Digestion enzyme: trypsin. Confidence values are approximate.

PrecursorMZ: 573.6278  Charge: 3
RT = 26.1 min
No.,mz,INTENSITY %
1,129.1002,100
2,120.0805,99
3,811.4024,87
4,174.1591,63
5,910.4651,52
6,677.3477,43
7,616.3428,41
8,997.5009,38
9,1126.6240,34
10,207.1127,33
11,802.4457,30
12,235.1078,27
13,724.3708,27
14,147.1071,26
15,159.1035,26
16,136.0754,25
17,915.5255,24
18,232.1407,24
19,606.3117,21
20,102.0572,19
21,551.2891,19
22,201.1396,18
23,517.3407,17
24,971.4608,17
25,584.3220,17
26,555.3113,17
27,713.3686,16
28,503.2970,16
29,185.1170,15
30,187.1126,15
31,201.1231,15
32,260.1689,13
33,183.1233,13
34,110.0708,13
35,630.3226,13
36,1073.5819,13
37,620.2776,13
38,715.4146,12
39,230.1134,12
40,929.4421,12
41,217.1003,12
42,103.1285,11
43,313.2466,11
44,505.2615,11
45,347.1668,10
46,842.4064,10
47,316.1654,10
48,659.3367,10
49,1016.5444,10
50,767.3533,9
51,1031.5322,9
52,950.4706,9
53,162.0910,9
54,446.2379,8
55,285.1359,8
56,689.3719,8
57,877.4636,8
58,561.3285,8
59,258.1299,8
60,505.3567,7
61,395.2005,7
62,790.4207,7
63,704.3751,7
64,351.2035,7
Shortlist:
#1 FHSLVEESLATTQEK (prob. 0.90)
Share of listed intensity explained: 20% | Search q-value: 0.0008 | Measured neutral mass: 1717.862 Da
Ions assigned: 110.0708 is imm H, 120.0805 is imm F, 285.1359 is b2+, 505.2615 is y4+, 584.3220 is b5+, 606.3117 is y5+, 659.3367 is y6-H2O+, 677.3477 is y6+, 713.3686 is b6+, 842.4064 is b7+, 877.4636 is y8+, 929.4421 is b8+